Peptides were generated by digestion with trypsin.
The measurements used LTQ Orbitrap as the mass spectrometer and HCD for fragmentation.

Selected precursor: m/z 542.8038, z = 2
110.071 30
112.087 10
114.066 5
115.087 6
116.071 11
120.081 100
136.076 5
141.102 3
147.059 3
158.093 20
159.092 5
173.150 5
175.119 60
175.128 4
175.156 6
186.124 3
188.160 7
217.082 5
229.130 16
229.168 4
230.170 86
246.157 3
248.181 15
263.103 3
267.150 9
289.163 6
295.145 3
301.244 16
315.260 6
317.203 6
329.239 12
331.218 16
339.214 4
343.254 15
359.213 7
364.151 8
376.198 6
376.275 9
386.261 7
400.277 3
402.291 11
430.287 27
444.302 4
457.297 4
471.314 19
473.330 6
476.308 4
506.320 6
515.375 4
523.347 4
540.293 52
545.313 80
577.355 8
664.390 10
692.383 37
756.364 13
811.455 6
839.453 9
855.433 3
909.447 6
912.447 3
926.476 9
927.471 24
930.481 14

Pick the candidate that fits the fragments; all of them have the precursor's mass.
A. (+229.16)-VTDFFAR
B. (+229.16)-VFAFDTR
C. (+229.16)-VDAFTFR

Select A ((+229.16)-VTDFFAR). The number of matched b and y ions is 9 for A, 4 for B and 3 for C.

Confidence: 0.99
Annotated peaks:
175.12,y1
246.16,y2
540.29,y4
756.36,y6
329.24,b1
430.29,b2
545.31,b3
692.38,b4
839.45,b5
158.09,y1-NH3
229.13,y2-NH3
376.20,y3-NH3
301.24,a1
402.29,a2
664.39,a4
811.46,a5
217.08,internal-TD
263.10,internal-DF
267.15,internal-FF-CO
295.15,internal-FF
364.15,internal-TDF
112.09,imm. R-NH3
120.08,imm. F
230.17,intact tag